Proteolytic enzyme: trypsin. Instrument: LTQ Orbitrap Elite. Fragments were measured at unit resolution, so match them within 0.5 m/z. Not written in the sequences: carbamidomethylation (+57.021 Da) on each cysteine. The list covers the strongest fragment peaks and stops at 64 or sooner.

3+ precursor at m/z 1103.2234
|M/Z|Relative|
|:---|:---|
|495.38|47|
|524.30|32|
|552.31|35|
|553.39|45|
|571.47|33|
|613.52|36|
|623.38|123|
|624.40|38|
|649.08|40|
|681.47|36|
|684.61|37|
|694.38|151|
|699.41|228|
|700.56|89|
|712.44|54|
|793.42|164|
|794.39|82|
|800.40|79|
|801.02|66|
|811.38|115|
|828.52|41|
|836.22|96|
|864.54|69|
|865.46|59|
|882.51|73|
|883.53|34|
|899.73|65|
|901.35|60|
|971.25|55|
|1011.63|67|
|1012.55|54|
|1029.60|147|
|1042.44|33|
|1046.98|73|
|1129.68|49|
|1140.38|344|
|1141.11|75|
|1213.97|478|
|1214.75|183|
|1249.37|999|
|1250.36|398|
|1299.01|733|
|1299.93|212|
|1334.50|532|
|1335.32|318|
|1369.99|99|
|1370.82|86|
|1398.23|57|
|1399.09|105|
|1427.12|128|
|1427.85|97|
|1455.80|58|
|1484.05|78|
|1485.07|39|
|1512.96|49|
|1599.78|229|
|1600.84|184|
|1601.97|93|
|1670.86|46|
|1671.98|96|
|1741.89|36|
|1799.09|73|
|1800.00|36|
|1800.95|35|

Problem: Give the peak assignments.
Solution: 495.38 [b_8-H2O], 552.31 [b_9-H2O], 623.38 [b_10-H2O], 624.40 [b_10-H2O isotope], 681.47 [y_6-H2O], 694.38 [b_11-H2O], 699.41 [y_6], 700.56 [y_6 isotope], 712.44 [b_11], 793.42 [b_12-H2O], 794.39 [b_12-H2O isotope], 800.40 [y_16++], 811.38 [b_12], 828.52 [y_7], 836.22 [y_17++], 864.54 [b_13-H2O], 971.25 [y_21++], 1029.60 [b_14], 1129.68 [y_10], 1140.38 [y_25++ or b_30++], 1213.97 [y_26++], 1249.37 [y_27++], 1299.01 [y_28++], 1334.50 [y_29++], 1369.99 [y_30++], 1398.23 [y_31++], 1427.12 [y_32++], 1484.05 [y_34++], 1599.78 [y_16], 1600.84 [y_16 isotope], 1670.86 [y_17], 1741.89 [y_18]

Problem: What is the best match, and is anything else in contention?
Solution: GLGGGGGGGAAVAFPVAAAAGAAPSGASATEAEPPKTEK
Certainty: confident, 99%